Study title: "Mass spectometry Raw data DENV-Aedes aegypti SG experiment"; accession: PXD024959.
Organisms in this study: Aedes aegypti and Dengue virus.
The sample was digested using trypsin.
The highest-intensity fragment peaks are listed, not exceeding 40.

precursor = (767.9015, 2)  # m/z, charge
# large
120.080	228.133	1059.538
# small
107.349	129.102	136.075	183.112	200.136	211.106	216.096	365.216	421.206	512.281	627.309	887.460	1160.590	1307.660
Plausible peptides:
- LNFTTAFIDFFAK: 99%
Modified residues: none
Chemical formula: C76H107N15O19
Theoretical neutral mass: 1533.7868 Da
Precursor mass error: +1.1 ppm
Backbone bonds with an ion: 7 of 12
Measured neutral mass: 1533.788 Da
Stretches of unproven order: L1-N2, T5-A6, F7-I8, F11-K13
Fragment matches:
228.133 → b2
120.080 → immonium F
1059.538 → y9
129.102 → y1-H2O
1160.590 → y10
887.460 → y7
512.281 → y4
627.309 → y5
365.216 → y3
211.106 → b2-NH3
1307.660 → y11
421.206 → int FTTA
200.136 → a2